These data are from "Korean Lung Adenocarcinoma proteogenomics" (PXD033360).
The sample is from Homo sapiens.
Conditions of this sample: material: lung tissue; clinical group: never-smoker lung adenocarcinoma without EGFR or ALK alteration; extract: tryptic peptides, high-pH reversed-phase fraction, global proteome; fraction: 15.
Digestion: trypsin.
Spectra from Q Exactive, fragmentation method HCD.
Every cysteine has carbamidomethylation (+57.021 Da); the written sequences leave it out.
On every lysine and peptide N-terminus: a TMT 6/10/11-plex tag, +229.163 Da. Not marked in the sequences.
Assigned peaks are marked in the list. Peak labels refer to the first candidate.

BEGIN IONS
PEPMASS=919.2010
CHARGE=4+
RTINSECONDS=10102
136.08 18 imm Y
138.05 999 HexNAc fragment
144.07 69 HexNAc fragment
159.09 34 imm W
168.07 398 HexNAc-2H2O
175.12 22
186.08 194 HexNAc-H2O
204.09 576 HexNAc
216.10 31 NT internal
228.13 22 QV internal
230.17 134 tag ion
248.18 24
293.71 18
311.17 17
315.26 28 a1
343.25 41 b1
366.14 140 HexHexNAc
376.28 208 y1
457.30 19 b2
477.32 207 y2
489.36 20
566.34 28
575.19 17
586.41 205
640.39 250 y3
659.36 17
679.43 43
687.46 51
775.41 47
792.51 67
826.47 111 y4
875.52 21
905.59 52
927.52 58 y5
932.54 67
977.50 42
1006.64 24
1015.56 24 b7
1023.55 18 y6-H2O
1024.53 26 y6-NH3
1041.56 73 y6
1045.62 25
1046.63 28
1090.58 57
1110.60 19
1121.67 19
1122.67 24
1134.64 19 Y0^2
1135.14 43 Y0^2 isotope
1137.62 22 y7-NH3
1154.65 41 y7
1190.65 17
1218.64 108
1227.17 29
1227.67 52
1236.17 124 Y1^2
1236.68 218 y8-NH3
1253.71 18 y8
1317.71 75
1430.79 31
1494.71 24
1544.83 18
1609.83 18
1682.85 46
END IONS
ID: LNDTTLQVLNTWYTK, glycosylated (about 1404 Da of glycan, composition uncertain), taking the precursor as the M+2 isotope peak
Confidence: good
Observed mass: 3672.775 Da